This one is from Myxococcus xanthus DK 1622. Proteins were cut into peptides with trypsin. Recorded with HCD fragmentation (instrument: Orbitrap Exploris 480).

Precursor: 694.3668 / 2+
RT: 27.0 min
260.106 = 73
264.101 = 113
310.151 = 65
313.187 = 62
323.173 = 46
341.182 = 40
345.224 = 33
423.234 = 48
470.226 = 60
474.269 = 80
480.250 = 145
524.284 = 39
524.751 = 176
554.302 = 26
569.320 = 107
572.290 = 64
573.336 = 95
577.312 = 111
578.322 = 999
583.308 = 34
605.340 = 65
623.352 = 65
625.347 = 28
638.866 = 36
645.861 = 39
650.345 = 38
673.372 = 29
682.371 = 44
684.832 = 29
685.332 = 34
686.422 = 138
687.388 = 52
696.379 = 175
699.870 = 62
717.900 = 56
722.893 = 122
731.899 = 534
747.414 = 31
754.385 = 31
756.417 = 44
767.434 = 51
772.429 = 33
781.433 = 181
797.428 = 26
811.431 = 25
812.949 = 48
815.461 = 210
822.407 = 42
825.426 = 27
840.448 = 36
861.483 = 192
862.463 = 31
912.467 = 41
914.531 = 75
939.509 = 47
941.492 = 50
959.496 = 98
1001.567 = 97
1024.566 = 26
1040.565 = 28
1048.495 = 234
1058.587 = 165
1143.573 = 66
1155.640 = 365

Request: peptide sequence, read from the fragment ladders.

The neutral mass of the precursor (m/z 694.3668, 2+) is 1386.719 Da.

From a start of water plus a proton (19.018), the y ions read from the C-terminal end:
y? 345.224: +326.206 = a gap (residues unknown)
y? 474.269: +129.045 = E
y? 573.336: +99.067 = V
y? 686.422: +113.086 = L/I
y? 815.461: +129.039 = E
y? 914.531: +99.070 = V
y? 1001.567: +87.036 = S
y? 1058.587: +57.020 = G
y? 1155.640: +97.053 = P
Gap from the last y ion to MH+: 232.09 = a gap that could be M + T

Combined: {232.09}PGSVELVE{326.206}. These steps give only the mass of each gap. Each L may be isoleucine.

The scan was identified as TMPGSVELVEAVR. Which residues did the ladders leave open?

Gap 232.09 -> TM (232.088)
Gap 326.206 -> AVR (326.207)
The whole peptide comes to 1386.718 Da, against 1386.719 measured.

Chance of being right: 0.99
Fragment matches: y3 345.22, y4 474.27, y5 573.34, y6 686.42, y7 815.46, y8 914.53, y9 1001.57, y10 1058.59, y11 1155.64, y11 2+ 578.32, y10-H2O 1040.57, y11-H2O 2+ 569.32, internal-PGSV 341.18, internal-PGSVE 470.23, internal-PGSVEL 583.31
Looks chimeric with: IGAVHSVVFGGFSAEALHER (3+, m/z 695.03): y4 554.30, y5 625.35, y6 754.39, y7 825.43, b11 1024.57